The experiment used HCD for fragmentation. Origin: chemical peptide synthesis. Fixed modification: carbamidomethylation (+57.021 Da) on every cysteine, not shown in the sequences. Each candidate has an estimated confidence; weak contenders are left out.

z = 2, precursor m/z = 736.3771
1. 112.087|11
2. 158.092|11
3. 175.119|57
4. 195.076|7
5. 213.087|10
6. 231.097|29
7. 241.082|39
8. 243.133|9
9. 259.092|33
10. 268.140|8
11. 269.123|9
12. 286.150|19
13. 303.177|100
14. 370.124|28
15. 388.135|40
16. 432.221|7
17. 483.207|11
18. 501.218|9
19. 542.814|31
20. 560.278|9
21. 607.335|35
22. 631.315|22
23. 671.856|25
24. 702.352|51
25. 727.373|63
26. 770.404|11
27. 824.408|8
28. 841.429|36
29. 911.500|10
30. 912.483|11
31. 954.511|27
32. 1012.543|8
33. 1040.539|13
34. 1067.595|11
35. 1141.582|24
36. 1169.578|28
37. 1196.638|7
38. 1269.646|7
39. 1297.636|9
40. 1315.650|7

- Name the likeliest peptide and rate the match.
  EEELLRAAQEQR
Confidence: 0.99

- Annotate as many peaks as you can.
  303.177 [y2], 727.373 [precursor-18^2], 175.119 [y1], 702.352 [y6], 388.135 [b3], 241.082 [b2-18], 607.335 [y10^2], 259.092 [b2], 542.814 [y9^2], 231.097 [a2], 1169.578 [b10], 370.124 [b3-18], 954.511 [y8-17], 671.856 [y11^2], 1141.582 [a10], 631.315 [y5], 286.150 [y2-17], 1040.539 [b9], 1067.595 [y9-17], 912.483 [b8], 158.092 [y1-17], 770.404 [b6], 112.087 [immonium R-17], 483.207 [b4-18], 560.278 [y4], 243.133 [int. EL], 501.218 [b4], 1297.636 [b11], 824.408 [b7-17], 1012.543 [a9], 432.221 [y3], 1269.646 [a11], 1196.638 [y10-17]